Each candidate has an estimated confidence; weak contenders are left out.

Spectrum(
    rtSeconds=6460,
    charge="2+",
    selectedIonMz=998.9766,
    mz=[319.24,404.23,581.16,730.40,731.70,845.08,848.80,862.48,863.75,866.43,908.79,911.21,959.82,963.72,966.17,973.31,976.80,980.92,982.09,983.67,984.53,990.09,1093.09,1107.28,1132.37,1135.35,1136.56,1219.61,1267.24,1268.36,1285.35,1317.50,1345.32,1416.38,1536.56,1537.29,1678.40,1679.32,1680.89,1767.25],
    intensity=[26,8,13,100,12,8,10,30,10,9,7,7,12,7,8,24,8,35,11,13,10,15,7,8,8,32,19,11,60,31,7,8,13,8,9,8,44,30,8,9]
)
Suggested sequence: (tmt)-SSGPGDFEEPIAFDGSR - near certain, 99%
Calculated mass: 1995.9377 Da | Backbone bonds with an ion: 7 of 16 | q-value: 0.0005 | Observed mass: 1995.939 Da
Peak assignments: 319.24 y3; 404.23 b2; 581.16 y5; 730.40 b6; 862.48 y8; 973.31 y9-18; 990.09 precursor-18(2+); 1107.28 a9; 1135.35 b9; 1267.24 y11; 1268.36 y11 13C; 1317.50 a11; 1345.32 b11; 1416.38 b12; 1536.56 y14; 1678.40 b14; 1679.32 b14 13C

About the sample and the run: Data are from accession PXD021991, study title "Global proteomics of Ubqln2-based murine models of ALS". Species in the dataset: Homo sapiens and Mus musculus. Conditions of this sample: material: hippocampus; tmt channels: Ubqln2 knockout and wild type littermates mixed; method: TMT10-plex SPS-MS3, Orbitrap Fusion; fraction: 6. Proteolytic enzyme: trypsin. The peptide ions were fragmented by CID. Fragment masses are of low resolution, good to about 0.5 m/z.